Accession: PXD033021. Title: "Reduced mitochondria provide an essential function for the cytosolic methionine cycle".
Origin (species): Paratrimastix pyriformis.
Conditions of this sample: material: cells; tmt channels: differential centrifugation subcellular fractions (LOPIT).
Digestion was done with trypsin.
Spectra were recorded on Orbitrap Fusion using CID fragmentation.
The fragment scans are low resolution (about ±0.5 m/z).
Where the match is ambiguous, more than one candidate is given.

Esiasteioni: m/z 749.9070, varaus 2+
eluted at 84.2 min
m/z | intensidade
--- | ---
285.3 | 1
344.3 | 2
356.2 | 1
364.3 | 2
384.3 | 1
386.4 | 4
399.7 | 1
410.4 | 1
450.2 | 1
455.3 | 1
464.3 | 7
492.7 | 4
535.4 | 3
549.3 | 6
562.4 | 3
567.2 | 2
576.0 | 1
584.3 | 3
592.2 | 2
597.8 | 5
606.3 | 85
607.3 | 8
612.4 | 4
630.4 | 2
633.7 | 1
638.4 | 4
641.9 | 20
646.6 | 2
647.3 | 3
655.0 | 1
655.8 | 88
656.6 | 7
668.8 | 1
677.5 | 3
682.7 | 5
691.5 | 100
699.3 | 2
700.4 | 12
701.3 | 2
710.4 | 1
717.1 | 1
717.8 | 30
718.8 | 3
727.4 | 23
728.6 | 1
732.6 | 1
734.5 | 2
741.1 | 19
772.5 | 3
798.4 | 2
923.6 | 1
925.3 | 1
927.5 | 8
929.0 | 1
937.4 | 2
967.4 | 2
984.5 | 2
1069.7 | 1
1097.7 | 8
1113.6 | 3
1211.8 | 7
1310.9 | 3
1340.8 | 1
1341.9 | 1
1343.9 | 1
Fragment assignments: b_1 386.4, b_6²⁺ 464.3, a_3 584.3, b_9²⁺ 606.3, b_3 612.4, b_10²⁺ 655.8, b_11²⁺ 691.5, b_4 727.4, b_4 13C 728.6, precursor-H2O²⁺ 741.1, y_8 772.5, b_6 927.5, b_8 1097.7, y_11 1113.6, b_9 1211.8, b_10 1310.9
Sequence: (tmt)-RPEDAEGLNVAV, probability 0.99
Mods: a TMT 6/10/11-plex tag on the N-terminus
Chemical formula: C61[13C]4H108N17[15N]O22
Monoisotopic mass: 1497.7990 Da
Precursor mass error: +0.3 ppm
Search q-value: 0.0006
Species: Paratrimastix pyriformis
Termini: one end was not made by the enzyme